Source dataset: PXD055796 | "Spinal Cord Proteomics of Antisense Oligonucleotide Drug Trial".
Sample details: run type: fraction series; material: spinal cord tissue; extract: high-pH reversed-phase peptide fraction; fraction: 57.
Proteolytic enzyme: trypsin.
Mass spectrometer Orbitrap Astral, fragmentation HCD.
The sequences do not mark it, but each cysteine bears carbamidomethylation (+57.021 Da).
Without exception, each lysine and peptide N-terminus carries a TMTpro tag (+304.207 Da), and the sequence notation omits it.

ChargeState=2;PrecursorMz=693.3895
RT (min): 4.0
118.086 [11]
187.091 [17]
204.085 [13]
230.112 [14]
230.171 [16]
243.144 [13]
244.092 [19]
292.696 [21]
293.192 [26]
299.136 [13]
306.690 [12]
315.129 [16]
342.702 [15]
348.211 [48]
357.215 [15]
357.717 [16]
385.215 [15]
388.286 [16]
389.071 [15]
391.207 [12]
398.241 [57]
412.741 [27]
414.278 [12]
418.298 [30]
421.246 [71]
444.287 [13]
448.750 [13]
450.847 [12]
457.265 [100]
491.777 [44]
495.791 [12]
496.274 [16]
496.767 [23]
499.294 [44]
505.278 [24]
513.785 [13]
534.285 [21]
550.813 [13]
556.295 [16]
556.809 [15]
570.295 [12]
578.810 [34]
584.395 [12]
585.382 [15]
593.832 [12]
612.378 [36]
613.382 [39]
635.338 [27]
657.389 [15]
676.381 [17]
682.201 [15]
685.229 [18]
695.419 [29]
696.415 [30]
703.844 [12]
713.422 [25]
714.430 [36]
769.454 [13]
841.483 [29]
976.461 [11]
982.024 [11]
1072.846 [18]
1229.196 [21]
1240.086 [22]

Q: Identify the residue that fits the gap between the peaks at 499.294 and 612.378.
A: Gap 113.084: leucine or isoleucine (L/I), residue mass 113.084.

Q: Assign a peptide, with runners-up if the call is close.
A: HGITQANELV 99%

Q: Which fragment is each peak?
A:
118.086,y1
315.129,internal ANE
414.278,a1
421.246,b5 2+
499.294,b2
513.785,b7 2+
612.378,b3
695.419,b4-H2O
713.422,b4
841.483,b5